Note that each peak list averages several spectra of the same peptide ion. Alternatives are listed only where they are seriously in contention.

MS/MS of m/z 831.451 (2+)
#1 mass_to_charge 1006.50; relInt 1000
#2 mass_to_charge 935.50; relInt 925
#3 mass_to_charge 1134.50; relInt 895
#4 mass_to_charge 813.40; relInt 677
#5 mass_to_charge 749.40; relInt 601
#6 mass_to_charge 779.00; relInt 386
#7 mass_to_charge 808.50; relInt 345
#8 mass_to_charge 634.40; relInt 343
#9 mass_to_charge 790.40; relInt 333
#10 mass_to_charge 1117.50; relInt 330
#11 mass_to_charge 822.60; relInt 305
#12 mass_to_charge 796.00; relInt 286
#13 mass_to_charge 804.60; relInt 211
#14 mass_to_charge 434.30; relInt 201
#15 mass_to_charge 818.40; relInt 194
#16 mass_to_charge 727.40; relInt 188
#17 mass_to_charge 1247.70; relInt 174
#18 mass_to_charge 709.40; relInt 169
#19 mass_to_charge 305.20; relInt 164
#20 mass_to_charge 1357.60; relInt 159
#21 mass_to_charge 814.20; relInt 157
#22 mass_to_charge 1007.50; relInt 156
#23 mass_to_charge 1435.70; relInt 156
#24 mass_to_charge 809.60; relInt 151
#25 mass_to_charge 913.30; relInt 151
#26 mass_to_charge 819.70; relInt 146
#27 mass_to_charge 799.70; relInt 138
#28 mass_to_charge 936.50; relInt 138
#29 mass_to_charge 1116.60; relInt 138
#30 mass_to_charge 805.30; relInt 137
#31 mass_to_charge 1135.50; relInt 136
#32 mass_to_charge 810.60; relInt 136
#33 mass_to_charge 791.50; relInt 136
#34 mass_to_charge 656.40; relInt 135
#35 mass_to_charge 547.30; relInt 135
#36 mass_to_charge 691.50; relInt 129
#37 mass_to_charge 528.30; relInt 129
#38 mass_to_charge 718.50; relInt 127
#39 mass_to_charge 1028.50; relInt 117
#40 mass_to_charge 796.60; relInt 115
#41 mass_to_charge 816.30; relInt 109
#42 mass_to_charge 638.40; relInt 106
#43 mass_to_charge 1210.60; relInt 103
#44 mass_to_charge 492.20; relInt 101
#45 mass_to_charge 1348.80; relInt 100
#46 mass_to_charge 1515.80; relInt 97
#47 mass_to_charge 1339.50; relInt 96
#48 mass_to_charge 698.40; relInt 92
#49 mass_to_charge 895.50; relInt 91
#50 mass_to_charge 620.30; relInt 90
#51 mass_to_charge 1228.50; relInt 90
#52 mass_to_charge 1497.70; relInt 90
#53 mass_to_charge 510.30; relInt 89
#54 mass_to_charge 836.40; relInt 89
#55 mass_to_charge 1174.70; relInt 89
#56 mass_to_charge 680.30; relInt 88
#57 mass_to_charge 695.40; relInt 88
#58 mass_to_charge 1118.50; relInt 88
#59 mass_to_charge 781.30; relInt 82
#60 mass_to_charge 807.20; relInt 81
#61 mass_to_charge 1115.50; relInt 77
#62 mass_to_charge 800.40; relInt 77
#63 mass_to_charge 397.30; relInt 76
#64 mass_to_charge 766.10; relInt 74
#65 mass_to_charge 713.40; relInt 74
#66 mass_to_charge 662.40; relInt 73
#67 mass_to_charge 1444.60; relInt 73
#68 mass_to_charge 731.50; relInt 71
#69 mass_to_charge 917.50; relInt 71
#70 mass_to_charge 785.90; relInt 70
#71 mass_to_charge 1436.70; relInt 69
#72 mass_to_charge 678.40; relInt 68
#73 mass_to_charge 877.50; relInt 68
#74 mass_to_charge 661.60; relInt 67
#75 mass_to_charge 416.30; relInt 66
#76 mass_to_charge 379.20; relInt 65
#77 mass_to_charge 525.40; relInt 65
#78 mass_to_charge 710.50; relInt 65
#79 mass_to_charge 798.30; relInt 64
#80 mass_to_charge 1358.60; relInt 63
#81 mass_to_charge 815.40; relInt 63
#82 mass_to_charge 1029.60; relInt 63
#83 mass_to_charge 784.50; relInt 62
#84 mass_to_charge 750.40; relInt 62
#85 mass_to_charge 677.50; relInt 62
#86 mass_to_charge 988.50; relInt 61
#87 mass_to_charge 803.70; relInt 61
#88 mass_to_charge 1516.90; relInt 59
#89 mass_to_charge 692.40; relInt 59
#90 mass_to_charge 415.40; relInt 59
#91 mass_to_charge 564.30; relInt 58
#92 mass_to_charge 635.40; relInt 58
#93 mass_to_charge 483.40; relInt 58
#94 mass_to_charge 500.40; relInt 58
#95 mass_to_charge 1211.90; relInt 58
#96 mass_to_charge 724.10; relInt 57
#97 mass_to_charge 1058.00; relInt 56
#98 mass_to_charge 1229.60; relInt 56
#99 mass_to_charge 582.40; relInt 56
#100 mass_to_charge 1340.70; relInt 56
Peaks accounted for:
  305.20 y3
  397.30 b4-H2O
  415.40 b4
  416.30 y4-H2O
  434.30 y4
  500.40 a5
  510.30 b5-H2O
  528.30 b5
  547.30 y5
  634.40 y6
  635.40 y6 isotope
  638.40 b6-H2O
  656.40 b6
  709.40 b7-H2O
  718.50 y14++
  727.40 b7
  749.40 y7
  750.40 y7 isotope
  808.50 b8-H2O
  809.60 b8-H2O isotope
  818.40 y8-H2O
  822.60 prec-H2O++
  836.40 y8
  895.50 b9-H2O
  917.50 y9-H2O
  935.50 y9
  936.50 y9 isotope
  988.50 y10-H2O
  1006.50 y10
  1007.50 y10 isotope
  1028.50 b10
  1029.60 b10 isotope
  1115.50 b11
  1116.60 y11-H2O
  1117.50 y11-NH3
  1118.50 y11-NH3 isotope
  1134.50 y11
  1135.50 y11 isotope
  1210.60 b12-H2O
  1247.70 y12
  1348.80 y13
  1357.60 b13
  1358.60 b13 isotope
  1435.70 y14
  1436.70 y14 isotope
  1497.70 b15-H2O
  1515.80 b15
  1516.90 b15 isotope
Match: LLSTLQAVSDSIESAK
Estimated confidence: near certain, 99%
Mods: none
Monoisotopic mass: 1660.8883 Da
Organism: Schizosaccharomyces pombe
Residues the ladder does not order: S14-A15

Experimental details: Source species: Schizosaccharomyces pombe. The technique used to fragment the peptides was CID. The fragment scans are low resolution (about ±0.5 m/z).